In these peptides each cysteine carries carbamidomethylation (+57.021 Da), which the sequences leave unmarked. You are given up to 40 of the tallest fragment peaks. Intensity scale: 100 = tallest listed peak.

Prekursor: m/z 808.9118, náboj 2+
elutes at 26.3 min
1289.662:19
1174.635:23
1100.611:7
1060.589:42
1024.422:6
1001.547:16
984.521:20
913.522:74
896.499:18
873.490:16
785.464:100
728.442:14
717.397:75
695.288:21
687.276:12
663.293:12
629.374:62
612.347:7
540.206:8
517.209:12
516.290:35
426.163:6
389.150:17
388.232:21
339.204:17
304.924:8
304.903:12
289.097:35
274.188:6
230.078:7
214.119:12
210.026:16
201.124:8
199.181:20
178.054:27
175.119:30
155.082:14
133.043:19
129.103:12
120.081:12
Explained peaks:
175.119: y1
274.188: y2
388.232: y3
516.290: y4
629.374: y5
728.442: y6
785.464: y7
913.522: y8
1060.589: y9
1174.635: y10
1289.662: y11
214.119: b3
612.347: y5-NH3
896.499: y8-NH3
426.163: b5-NH3
540.206: b6-NH3
687.276: b7-NH3
230.078: internal-ND
120.081: F immonium
Interpretation: GGVNDNFQGVLQNVR
Certainty: confident
Calculated monoisotopic mass: 1615.8067 Da; Matched intensity: 57%; From protein: Thrombospondin-1 (THBS1, P07996); Protein's organism: Homo sapiens; Neutral mass: 1615.809 Da; Stretches of unproven order: G1-V3

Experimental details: The sample was obtained from Homo sapiens. Experimental condition: strain: SW1353. Protease for the digest: trypsin. Mass spectrometer: Q Exactive HF.